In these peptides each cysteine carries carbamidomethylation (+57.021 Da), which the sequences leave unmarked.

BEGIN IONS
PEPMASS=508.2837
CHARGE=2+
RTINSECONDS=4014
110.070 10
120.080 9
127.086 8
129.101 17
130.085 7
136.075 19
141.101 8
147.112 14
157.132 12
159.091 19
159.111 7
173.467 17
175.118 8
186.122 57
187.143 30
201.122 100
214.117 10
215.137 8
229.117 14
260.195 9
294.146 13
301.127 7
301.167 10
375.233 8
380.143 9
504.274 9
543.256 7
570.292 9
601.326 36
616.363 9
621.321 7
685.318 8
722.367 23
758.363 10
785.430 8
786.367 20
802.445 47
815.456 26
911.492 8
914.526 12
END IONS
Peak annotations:
147.112  y1
260.195  y2
616.363  y5
802.445  y6
214.117  b2
129.101  y1-H2O
130.085  y1-NH3
186.122  a2
543.256  WNIE internal
159.091  Imm-W
Peptide: NVWNIELK
Estimated probability: 95%
Mods: none | Mass error: +3.0 ppm | Matched intensity: 29% | Bonds covered: 4 of 7 | Protein: Glutathione S-transferase kappa (ROHU_016791, A0A498NIZ5) | Protein positions: 31-38 | Order not fixed by the main ion series: N1-V2, N4-E6

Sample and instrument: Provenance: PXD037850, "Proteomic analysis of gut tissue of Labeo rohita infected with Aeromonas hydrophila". The sample was sourced from Labeo rohita. The sample: material: intestine tissue; treatment: vehicle (PBS injection); time: 48 hours post infection. The enzyme used for digestion was trypsin. Mass spectrometer: Orbitrap Fusion. Fragmentation method: HCD.